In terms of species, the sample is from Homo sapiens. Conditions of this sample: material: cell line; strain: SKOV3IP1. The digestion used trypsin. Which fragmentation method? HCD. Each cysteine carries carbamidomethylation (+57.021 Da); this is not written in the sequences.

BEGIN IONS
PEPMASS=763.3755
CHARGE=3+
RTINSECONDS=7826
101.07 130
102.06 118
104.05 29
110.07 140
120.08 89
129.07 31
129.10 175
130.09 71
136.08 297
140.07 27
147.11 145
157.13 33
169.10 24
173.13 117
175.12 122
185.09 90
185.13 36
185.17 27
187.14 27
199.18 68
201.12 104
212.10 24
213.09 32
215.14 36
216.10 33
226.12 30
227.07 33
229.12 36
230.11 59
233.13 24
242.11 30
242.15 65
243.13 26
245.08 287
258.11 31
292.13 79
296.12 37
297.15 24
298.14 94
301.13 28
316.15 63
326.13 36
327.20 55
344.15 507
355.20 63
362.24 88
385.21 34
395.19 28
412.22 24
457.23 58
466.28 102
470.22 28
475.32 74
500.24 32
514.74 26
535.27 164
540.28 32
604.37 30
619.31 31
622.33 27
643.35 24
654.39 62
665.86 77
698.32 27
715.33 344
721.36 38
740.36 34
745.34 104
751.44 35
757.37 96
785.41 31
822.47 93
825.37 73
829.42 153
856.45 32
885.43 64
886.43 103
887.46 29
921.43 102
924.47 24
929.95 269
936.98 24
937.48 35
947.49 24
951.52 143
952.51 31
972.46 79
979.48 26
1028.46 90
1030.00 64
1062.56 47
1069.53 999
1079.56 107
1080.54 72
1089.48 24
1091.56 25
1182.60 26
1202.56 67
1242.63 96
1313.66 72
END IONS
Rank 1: QTTVSN[Deamidated]SQQAYQEAFEISKK
Confidence in the match: 0.45
Runners-up: QTTVSNSQ[Deamidated]QAYQEAFEISKK 0.40; QTTVSNSQQ[Deamidated]AYQEAFEISKK 0.15
Measured neutral mass: 2287.105 Da
Peak identities (first sequence): 101.07 = a1, 102.06 = imm E, 120.08 = imm F, 129.10 = y1-H2O, 130.09 = y1-NH3, 136.08 = imm Y, 147.11 = y1, 212.10 = b2-H2O, 213.09 = b2-NH3, 230.11 = b2, 362.24 = y3, 412.22 = b4-H2O, 475.32 = y4, 500.24 = b5-NH3, 540.28 = y9^2, 604.37 = y5, 721.36 = y12^2, 751.44 = y6, 757.37 = prec-H2O^3, 785.41 = y13^2, 822.47 = y7, 886.43 = y15^2, 921.43 = y16-NH3^2, 929.95 = y16^2, 951.52 = y8, 979.48 = y17^2, 1028.46 = b10-H2O, 1030.00 = y18^2, 1062.56 = y9-NH3, 1079.56 = y9, 1080.54 = y19^2, 1242.63 = y10, 1313.66 = y11